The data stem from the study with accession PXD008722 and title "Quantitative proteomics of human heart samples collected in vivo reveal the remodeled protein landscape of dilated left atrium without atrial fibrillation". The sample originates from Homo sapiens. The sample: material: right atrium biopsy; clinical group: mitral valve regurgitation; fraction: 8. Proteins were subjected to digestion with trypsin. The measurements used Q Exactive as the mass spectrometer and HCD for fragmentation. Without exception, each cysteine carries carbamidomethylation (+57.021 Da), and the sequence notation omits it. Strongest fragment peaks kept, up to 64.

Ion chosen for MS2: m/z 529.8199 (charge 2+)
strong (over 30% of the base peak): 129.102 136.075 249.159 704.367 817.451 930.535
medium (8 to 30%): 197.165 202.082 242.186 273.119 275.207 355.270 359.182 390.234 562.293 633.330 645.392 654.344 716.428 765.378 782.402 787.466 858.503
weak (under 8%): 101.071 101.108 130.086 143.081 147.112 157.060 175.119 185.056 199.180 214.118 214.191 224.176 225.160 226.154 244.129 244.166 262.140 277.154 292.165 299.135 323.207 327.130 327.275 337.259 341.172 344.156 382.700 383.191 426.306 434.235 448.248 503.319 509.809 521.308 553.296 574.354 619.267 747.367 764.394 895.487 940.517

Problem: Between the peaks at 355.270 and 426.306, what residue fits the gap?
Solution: Gap 71.036: alanine (A), residue mass 71.037.

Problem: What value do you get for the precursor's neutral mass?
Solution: 1057.625 Da [(m/z − 1.00728) × 2].

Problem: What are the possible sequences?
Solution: KLIAAQTGTR
Match probability: 0.99

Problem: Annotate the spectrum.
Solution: 817.451 = y8, 704.367 = y7, 930.535 = y9, 633.330 = y6, 242.186 = b2, 562.293 = y5, 355.270 = b3, 337.259 = b3-H2O, 101.108 = a1, 224.176 = b2-H2O, 225.160 = b2-NH3, 101.071 = Q immonium, 175.119 = y1, 521.308 = precursor-NH3^2, 434.235 = y4, 426.306 = b4, 327.275 = a3, 214.191 = a2
Probably co-isolated: SNAAAAALDKK, charge 2, m/z 530.29; its peaks: 147.112 = y1, 202.082 = b2, 273.119 = b3, 275.207 = y2, 344.156 = b4, 390.234 = y3, 503.319 = y4, 574.354 = y5, 645.392 = y6, 716.428 = y7, 787.466 = y8, 858.503 = y9